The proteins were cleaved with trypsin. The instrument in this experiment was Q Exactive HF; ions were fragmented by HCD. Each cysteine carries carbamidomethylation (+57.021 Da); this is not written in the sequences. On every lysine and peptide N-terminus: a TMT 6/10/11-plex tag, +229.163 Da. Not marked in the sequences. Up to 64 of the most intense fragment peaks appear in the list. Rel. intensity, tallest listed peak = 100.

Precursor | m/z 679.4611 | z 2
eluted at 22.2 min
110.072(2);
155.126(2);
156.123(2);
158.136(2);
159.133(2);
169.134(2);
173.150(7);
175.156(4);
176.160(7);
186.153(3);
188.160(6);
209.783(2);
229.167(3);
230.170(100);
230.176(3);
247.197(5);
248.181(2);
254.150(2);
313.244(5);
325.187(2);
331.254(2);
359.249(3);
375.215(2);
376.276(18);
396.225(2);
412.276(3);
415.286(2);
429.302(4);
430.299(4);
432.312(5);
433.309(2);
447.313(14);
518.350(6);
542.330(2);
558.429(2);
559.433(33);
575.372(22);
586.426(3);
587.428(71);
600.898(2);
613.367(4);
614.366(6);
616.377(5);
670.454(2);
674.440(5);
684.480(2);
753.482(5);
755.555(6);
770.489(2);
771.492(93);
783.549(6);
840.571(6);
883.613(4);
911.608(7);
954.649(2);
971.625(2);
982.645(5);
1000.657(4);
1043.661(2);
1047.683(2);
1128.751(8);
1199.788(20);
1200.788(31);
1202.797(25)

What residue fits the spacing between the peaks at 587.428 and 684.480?
The distance between the peaks is 97.052, which fits the residue mass of proline (P), 97.053.

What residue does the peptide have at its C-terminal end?
K, that is, lysine.

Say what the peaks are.
ion	m/z
intact tag	230.170
PVG internal	254.150
PVGA internal	325.187
y1-NH3	359.249
y1	376.276
PVGAA internal	396.225
b4-NH3++	412.276
y2-H2O	429.302
y2	447.313
y3	518.350
a1	559.433
y4	575.372
b1	587.428
prec-H2O++	670.454
y5	674.440
b2	684.480
a3	755.555
y6	771.492
b3	783.549
b4	840.571
a5	883.613
b5	911.608
a6	954.649
b6	982.645

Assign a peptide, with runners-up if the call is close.
KPVGAAK
Probability: 99%

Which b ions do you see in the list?
b1, b2, b3, b4, b5 and b6.

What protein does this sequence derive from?
Histone H1.2 (H1-2, P16403), residues 130 to 136.